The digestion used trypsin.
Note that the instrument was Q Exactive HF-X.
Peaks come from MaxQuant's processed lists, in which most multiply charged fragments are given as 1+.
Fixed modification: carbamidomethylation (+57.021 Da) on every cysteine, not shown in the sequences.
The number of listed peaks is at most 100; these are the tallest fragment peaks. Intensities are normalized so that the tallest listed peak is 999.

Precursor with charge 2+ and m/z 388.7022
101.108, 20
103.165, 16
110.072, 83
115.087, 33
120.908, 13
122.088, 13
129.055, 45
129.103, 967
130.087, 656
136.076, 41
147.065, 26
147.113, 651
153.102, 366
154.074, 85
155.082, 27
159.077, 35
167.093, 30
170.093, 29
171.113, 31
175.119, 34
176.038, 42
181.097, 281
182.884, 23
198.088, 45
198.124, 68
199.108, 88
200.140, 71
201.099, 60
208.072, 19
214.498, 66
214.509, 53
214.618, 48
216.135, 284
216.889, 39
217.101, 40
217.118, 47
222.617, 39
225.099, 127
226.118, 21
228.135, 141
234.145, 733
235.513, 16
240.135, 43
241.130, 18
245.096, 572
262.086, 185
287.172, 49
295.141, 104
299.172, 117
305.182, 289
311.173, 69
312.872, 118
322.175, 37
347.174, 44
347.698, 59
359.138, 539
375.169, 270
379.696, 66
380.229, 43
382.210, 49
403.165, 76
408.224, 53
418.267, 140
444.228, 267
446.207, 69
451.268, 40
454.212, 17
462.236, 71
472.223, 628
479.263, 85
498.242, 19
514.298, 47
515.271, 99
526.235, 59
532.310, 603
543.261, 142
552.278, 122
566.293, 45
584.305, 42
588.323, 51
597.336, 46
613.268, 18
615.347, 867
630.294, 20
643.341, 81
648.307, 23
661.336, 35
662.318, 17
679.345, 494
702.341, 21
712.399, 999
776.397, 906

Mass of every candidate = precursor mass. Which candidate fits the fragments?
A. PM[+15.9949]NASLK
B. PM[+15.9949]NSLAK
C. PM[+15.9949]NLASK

Candidate C. Totals of matched b and y ions: 7 for A, 7 for B and 11 for C.

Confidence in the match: 99%
Peak assignments:
* 101.108 = immonium K
* 129.103 = y1-H2O
* 130.087 = y1-NH3
* 147.113 = y1
* 159.077 = internal AS
* 181.097 = b2-CH4SO
* 200.140 = internal NL-CO
* 216.135 = y2-H2O
* 217.101 = a2
* 217.118 = y2-NH3
* 228.135 = internal NL
* 234.145 = y2
* 245.096 = b2
* 262.086 = internal M[+15.9949]N
* 287.172 = y3-H2O
* 295.141 = b3-CH4SO
* 299.172 = internal NLA
* 305.182 = y3
* 359.138 = b3
* 375.169 = internal M[+15.9949]NL
* 379.696 = precursor-H2O++
* 408.224 = b4-CH4SO
* 418.267 = y4
* 444.228 = a4
* 446.207 = internal M[+15.9949]NLA
* 454.212 = b4-H2O
* 472.223 = b4
* 479.263 = b5-CH4SO
* 514.298 = y5-H2O
* 526.235 = b5-NH3
* 532.310 = y5
* 543.261 = b5
* 566.293 = b6-CH4SO
* 613.268 = b6-NH3
* 615.347 = y6-CH4SO
* 630.294 = b6
* 661.336 = y6-H2O
* 662.318 = y6-NH3
* 679.345 = y6
* 776.397 = precursor